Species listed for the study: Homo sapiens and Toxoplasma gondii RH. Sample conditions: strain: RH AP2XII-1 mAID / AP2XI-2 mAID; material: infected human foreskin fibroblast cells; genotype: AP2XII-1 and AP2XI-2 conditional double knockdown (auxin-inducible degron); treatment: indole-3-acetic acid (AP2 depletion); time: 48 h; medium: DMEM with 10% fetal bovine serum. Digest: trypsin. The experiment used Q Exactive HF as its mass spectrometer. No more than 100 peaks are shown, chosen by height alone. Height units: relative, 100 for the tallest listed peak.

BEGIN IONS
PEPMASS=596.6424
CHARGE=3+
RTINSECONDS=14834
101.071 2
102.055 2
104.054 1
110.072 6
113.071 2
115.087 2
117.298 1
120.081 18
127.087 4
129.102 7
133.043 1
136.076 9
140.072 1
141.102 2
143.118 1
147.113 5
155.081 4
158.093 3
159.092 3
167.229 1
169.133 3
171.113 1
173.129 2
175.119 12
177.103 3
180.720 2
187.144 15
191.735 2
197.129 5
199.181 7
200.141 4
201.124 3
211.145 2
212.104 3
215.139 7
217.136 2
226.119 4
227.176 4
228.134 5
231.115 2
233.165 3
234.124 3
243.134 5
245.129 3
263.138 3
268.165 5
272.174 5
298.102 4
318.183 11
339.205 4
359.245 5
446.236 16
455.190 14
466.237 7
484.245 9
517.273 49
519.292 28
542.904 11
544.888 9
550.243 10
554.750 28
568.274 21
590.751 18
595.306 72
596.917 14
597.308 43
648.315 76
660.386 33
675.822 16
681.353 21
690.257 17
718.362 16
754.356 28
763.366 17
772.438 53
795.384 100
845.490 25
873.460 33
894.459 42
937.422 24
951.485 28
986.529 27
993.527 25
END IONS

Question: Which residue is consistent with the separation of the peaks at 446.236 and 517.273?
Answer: A difference of 71.037 is observed; it matches alanine (A), residue mass 71.037.

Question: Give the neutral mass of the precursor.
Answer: The expression (m/z − 1.00728) × 3 evaluates to 1786.905 Da.

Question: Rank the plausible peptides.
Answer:
- LPNQDIVNVFMAEAAR 99%

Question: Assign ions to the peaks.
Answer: 175.119 y1, 446.236 y4, 517.273 y5, 648.315 y6, 795.384 y7, 211.145 b2, 568.274 b5, 681.353 b6, 894.459 b8, 993.527 b9, 158.093 y1-NH3, 455.190 internal PNQD, 101.071 immonium Q, 102.055 immonium E, 104.054 immonium M, 120.081 immonium F

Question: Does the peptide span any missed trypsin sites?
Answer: No.

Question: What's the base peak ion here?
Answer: For m/z 795.384, the assignment is y7: the last 7 residues (FMAEAAR), charge 1+.

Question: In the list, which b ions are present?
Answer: b2, b5, b6, b8 and b9.

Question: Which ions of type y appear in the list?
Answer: y1, y4, y5, y6 and y7.